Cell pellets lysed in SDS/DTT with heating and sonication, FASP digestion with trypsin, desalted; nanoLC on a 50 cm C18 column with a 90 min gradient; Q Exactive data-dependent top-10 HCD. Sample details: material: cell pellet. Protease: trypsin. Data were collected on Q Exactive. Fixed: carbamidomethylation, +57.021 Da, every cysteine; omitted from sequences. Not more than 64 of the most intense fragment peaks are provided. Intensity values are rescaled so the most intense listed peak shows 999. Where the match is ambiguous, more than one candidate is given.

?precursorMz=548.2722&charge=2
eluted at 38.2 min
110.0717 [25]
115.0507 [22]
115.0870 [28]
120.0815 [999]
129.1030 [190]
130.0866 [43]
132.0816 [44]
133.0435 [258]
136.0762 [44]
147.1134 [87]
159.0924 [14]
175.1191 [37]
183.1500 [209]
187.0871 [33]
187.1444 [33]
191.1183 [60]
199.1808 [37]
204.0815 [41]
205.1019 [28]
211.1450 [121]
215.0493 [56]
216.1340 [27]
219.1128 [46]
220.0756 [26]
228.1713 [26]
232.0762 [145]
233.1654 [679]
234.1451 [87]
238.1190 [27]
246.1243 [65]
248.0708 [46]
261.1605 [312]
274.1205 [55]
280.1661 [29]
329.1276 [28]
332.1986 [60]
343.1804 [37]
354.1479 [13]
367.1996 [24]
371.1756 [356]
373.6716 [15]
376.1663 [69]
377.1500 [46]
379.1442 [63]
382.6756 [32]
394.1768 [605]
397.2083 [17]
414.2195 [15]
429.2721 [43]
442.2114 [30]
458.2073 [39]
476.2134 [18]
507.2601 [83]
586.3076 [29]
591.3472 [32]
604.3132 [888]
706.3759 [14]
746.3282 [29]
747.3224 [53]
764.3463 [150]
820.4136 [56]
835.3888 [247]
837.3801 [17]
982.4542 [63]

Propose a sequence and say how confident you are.
  IFACPICSK: 0.99

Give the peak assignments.
- 120.08: immonium F
- 604.31: y5
- 233.17: a2
- 394.18: y3
- 371.18: internal-CPI
- 261.16: b2
- 133.04: immonium C(cam)
- 835.39: y7
- 183.15: internal-PI-CO
- 129.10: y1-H2O
- 764.35: y6
- 232.08: internal-AC
- 211.15: internal-PI
- 234.15: y2
- 147.11: y1
- 507.26: y4
- 376.17: y3-H2O
- 982.45: y8
- 379.14: internal-FAC
- 332.20: b3
- 191.12: internal-FA-CO
- 274.12: internal-IC
- 747.32: y6-NH3
- 248.07: internal-CS
- 377.15: y3-NH3
- 219.11: internal-FA
- 130.09: y1-NH3
- 204.08: internal-AC-CO
- 458.21: internal-PICS
- 382.68: y6++
- 442.21: internal-ACPI
- 746.33: y6-H2O
- 586.31: y5-H2O
- 329.13: internal-ACP
- 216.13: y2-H2O
- 220.08: internal-CS-CO
- 373.67: y6-H2O++

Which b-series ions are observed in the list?
b2 and b3.

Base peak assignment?
Identity of m/z 120.0815: immonium F - the immonium ion of phenylalanine.

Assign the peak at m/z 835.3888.
m/z 835.3888 represents y7, namely the last 7 residues (ACPICSK), charge 1+.